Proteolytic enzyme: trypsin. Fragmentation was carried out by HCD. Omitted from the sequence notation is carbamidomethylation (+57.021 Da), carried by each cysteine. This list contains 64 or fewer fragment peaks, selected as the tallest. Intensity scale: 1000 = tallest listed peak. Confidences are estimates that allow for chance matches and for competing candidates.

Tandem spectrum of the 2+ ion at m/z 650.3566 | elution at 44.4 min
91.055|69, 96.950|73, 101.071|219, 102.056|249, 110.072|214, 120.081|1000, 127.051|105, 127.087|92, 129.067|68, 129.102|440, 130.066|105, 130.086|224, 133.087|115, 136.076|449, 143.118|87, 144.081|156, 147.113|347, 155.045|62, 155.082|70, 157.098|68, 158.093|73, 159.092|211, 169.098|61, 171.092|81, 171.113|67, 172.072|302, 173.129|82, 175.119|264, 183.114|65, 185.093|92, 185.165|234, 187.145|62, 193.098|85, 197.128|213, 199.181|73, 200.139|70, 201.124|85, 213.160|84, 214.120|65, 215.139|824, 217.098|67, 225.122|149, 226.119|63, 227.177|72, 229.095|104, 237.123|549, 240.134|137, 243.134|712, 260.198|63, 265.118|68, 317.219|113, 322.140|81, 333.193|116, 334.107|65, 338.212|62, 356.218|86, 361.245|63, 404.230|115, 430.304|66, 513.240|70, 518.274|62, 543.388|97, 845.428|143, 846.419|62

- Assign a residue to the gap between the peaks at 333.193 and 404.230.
  The residue mass of alanine (A) is 71.037, which matches the gap of 71.037.

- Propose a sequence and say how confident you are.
  ELLVGGNVNAWK
Match confidence: firm, 99%
Close rivals: nothing close

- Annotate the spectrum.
  y1 (147.113), y2 (333.193), y3 (404.230), y4 (518.274), y8 (845.428), b2 (243.134), b3 (356.218), y1-18 (129.102), y1-17 (130.086), b2-18 (225.122), b3-18 (338.212), a1 (102.056), a2 (215.139), internal VGG (214.120), internal GGN (229.095), imm W (159.092)